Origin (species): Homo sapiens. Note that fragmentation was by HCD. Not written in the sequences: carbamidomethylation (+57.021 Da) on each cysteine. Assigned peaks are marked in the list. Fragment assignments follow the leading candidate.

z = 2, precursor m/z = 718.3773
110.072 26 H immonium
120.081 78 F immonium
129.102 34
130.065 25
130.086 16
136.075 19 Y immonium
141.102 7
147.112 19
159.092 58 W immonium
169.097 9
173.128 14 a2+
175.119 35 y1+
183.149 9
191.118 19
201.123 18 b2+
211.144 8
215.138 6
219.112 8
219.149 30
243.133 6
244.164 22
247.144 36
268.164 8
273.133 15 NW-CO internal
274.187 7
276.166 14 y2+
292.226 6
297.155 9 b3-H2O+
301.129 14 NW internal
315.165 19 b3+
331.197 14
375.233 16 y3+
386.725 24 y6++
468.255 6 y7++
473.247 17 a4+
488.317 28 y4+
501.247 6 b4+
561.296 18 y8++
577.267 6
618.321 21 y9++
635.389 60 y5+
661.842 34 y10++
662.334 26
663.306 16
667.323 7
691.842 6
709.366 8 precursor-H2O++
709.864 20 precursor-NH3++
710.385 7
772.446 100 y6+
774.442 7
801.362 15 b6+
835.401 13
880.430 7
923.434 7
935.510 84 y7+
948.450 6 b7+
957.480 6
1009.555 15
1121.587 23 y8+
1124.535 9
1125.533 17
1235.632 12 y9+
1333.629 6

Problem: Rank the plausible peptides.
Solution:
  LSNWYHFLVTR (prob. 99%)

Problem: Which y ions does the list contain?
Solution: y1, y2, y3, y4, y5, y6, y7, y8, y9 and y10.

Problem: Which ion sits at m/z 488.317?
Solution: The peak at m/z 488.317 is y4+: the last 4 residues (LVTR), charge 1+.

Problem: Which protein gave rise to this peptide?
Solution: Nuclear pore complex protein Nup85 (NUP85, Q9BW27), residues 301 to 311.

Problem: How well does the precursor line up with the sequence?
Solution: Calculated m/z: 718.3777; error: -0.5 ppm.